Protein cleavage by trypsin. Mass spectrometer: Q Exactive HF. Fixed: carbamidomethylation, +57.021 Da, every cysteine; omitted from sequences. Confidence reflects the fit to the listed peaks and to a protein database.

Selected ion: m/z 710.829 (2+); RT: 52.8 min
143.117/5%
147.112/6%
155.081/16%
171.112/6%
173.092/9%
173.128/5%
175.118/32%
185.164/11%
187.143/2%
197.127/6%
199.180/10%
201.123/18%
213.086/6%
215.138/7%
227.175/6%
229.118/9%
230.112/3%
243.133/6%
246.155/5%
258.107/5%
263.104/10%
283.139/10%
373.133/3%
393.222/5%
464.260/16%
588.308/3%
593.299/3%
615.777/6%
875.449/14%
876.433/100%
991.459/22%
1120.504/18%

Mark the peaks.
y7 876.433
y1 175.118
y8 991.459
y9 1120.504
b2-H2O 155.081
y4 464.260
b3-H2O 283.139
b2 173.092
y10-H2O²⁺ 615.777
DP internal 213.086
y2 246.155
QE internal 258.107
y3 393.222
QED internal 373.133
y5 593.299
TQ internal 230.112

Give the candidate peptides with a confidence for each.
ATQEDPWQ[Deamidated]AFAR - very high

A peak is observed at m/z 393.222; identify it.
At m/z 393.222 the ion is y3, which denotes the last 3 residues (FAR), charge 1+.

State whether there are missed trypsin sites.
No, none.